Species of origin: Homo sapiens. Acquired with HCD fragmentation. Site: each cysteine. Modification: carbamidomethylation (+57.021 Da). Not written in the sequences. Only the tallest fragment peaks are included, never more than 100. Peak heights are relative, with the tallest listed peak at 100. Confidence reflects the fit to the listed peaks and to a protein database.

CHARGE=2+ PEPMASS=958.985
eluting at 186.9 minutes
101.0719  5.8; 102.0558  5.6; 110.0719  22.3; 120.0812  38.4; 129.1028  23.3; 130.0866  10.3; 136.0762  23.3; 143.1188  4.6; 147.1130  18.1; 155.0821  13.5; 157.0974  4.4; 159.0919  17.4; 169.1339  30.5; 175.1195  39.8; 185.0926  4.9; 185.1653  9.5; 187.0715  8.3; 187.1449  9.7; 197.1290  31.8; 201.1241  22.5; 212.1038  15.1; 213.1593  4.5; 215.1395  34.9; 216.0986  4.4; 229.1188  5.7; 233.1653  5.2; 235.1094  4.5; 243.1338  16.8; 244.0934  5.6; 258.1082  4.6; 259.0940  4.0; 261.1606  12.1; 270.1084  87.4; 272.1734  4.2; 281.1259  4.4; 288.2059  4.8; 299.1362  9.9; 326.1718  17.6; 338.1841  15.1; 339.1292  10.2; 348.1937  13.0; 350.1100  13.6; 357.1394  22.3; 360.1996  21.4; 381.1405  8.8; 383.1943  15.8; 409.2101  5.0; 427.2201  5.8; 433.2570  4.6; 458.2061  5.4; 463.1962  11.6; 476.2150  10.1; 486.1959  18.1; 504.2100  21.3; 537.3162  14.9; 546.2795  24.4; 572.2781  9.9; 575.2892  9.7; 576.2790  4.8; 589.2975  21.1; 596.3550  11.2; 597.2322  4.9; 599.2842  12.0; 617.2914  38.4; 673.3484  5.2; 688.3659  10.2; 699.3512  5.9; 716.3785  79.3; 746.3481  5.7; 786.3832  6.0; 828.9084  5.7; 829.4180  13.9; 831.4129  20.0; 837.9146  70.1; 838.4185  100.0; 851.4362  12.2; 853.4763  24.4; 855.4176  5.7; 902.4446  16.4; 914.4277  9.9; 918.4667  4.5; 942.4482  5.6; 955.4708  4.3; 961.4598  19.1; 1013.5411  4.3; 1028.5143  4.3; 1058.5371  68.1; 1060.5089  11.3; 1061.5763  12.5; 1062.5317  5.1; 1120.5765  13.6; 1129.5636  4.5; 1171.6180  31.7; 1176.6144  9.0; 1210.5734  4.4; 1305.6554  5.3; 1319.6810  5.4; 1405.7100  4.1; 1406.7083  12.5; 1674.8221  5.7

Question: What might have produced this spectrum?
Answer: LEPGDSFLVGAN[Deamidated]GIWGQR, firm

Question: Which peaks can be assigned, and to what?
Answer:
y16++ isotope: 838.4185
int(PGD): 270.1084
y6: 716.3785
y16++: 837.9146
y10: 1058.5371
y1: 175.1195
imm. F: 120.0812
int(PGDSFL): 617.2914
a2: 215.1395
y11: 1171.6180
y4: 546.2795
int(PGDS): 357.1394
y3: 360.1996
int(PGDSF): 504.2100
y7: 831.4129
imm. W: 159.0919
b2: 243.1338
y8: 902.4446
int(SFL): 348.1937
y6-NH3: 699.3512
imm. Q: 101.0719
y16: 1674.8221
b7: 746.3481
y16-H2O++: 828.9084
y9-NH3: 942.4482
int(GAN[Deamidated]): 244.0934
imm. E: 102.0558
y13: 1405.7100

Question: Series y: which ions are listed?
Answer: y1, y3, y4, y6, y7, y8, y10, y11, y13 and y16.

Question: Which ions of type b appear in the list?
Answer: b2 and b7.

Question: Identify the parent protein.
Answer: Alanine--glyoxylate aminotransferase (AGXT, P21549), residues 94 to 111.